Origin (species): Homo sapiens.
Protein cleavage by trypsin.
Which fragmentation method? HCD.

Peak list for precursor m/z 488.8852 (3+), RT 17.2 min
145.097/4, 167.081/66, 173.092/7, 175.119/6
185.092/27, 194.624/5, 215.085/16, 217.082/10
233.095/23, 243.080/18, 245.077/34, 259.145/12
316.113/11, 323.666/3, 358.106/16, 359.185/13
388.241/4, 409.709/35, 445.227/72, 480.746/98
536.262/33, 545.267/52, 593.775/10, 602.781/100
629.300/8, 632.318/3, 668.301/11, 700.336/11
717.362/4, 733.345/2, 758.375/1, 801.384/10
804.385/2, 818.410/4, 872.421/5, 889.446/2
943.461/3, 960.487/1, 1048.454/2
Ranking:
1) EMDEAATAEERGR (almost certain)
Chemical formula: C56H93N19O25S | Intensity explained: 84% | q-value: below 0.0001 | From protein: Eukaryotic translation initiation factor 4 gamma 1 (EIF4G1, Q04637) | Position in protein: 867-879 | Taxon: Homo sapiens | Order not shown by the fragments: R11-G12
Fragment ions:
175.119 → y1
388.241 → y3
194.624 → y3^2
259.145 → y4^2
323.666 → y5^2
717.362 → y6
359.185 → y6^2
818.410 → y7
409.709 → y7^2
889.446 → y8
445.227 → y8^2
960.487 → y9
480.746 → y9^2
545.267 → y10^2
602.781 → y11^2
668.301 → y12^2
629.300 → y5-NH3
700.336 → y6-NH3
801.384 → y7-NH3
872.421 → y8-NH3
943.461 → y9-NH3
536.262 → y10-H2O^2
593.775 → y11-H2O^2
243.080 → b2-H2O
358.106 → b3-H2O
233.095 → a2
145.097 → int(AT-CO)
173.092 → int(AT)
217.082 → int(DE-CO)
245.077 → int(DE)
316.113 → int(DEA)